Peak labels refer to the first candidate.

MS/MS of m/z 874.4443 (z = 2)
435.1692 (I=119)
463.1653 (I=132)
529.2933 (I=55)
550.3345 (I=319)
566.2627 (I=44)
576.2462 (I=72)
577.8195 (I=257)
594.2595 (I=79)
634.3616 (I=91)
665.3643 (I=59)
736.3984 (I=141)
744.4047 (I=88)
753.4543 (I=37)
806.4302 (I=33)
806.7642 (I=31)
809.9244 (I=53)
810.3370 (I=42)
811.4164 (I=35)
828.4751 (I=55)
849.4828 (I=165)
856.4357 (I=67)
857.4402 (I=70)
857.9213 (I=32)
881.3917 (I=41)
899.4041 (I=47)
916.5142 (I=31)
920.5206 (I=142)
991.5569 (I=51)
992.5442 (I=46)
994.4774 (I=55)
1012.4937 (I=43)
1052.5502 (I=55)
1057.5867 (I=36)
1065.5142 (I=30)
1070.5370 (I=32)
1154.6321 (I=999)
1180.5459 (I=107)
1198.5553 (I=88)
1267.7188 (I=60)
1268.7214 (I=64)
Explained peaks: 550.3345 (y4); 665.3643 (y5 +N(deam)); 736.3984 (y6 +A); 849.4828 (y7 +L); 920.5206 (y8 +A); 1057.5867 (y9 +H); 529.2933 (y9++); 1154.6321 (y10 +P); 577.8195 (y10++); 1267.7188 (y11 +L); 634.3616 (y11++); 744.4047 (y13++ +GY); 809.9244 (y14++ +M); 594.2595 (b5); 899.4041 (b8 +PHA); 1012.4937 (b9 +L); 1198.5553 (b11 +AN(deam)); 463.1653 (b4-H2O); 576.2462 (b5-H2O); 881.3917 (b8-H2O); 994.4774 (b9-H2O); 1065.5142 (b10-H2O); 1180.5459 (b11-H2O); 566.2627 (a5); 1268.7214 (y11 M+1)
Possible identities:
  EMGYLPHALAN(deam)YLVR (prob. 0.99)
Elemental formula: C80H122N20O22S
Precursor neutral mass: 1746.874 Da
Residues the ladder does not order: G3-Y4, Y12-R15

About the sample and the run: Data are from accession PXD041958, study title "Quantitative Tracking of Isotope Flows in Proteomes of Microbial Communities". Chemoautotrophic acid mine drainage biofilms grown in laboratory bioreactors with (15NH4)2SO4 as nitrogen source; whole-cell protein extract digested and analysed by LC-MS/MS on an LTQ Orbitrap Velos with Orbitrap MS2. Cleavage enzyme: trypsin. Data were collected with CID fragmentation on LTQ Orbitrap Velos.